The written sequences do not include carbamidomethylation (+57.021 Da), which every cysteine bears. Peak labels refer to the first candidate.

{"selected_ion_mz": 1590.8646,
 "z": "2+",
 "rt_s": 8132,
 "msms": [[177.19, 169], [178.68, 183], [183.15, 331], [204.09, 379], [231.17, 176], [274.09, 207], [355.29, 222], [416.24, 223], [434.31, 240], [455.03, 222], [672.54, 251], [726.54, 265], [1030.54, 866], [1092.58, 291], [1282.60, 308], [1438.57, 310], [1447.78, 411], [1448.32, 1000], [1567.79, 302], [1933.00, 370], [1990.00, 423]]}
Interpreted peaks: 1030.54 = y8+, 1282.60 = y10+ +HD, 1447.78 = y25++
First choice: IGDPIKINLNLGPTPIQIHDLTYMFLSR via the M+1 peak, probability 0.35 / IGDPIKINLNLGPTPIQ(+0.98)IHDLTYMFLSR, probability 0.20

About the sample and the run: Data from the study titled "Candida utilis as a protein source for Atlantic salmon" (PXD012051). The sample was obtained from Salmo salar. Sample details: material: blood plasma. Proteolytic enzyme: trypsin. Instrument used: Q Exactive.